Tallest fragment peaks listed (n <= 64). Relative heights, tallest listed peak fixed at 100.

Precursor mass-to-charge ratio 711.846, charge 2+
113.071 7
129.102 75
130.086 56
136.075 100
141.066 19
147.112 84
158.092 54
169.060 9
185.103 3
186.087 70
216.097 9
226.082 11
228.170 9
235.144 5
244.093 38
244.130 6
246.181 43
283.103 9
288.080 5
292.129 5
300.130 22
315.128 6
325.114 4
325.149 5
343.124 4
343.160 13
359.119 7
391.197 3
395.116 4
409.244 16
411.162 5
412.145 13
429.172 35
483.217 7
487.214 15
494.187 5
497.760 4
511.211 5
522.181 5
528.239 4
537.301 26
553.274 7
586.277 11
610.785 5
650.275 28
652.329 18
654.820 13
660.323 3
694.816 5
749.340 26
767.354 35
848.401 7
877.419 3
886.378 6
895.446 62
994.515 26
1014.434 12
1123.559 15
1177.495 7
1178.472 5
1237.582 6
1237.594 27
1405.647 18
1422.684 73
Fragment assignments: y1-H2O at 129.102, y1-NH3 at 130.086, y1 at 147.112, a2 at 158.092, b2-NH3 at 169.060, b2 at 186.087, internal NE-CO at 216.097, internal NE-H2O at 226.082, y2-H2O at 228.170, internal NE at 244.093, internal KD at 244.130, y2 at 246.181, b3-NH3 at 283.103, internal DDG at 288.080, internal GSF at 292.129, b3 at 300.130, internal ANE at 315.128, internal NEV-H2O at 325.149, internal NEV at 343.160, internal GSFV at 391.197, b4-H2O at 411.162, b4-NH3 at 412.145, b4 at 429.172, y9++ at 497.760, b5-NH3 at 511.211, b5 at 528.239, y5 at 537.301, y10-H2O++ at 553.274, y11-NH3++ at 610.785, y6 at 652.329, y12++ at 654.820, y7-H2O at 749.340, y7 at 767.354, b8 at 886.378, y8 at 895.446, y9 at 994.515, y10 at 1123.559, b11 at 1177.495, y11 at 1237.594, prec at 1422.684
Putative peptide: NANEVKDDGSFVK, probability 99%
Modified residues: none; Chemical formula: C60H95N17O23; Theoretical neutral mass: 1421.6787 Da; Intensity explained: 76%; Precursor neutral mass: 1421.677 Da; Order not fixed by the main ion series: G9-F11

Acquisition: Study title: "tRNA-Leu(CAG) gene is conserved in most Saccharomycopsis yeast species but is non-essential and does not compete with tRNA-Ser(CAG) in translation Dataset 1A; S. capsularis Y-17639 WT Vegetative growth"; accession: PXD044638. Taxonomy: Saccharomycopsis capsularis. Proteins were digested with trypsin. These spectra were measured on Q Exactive. The software merged each recognised isotope cluster into one peak at charge 1.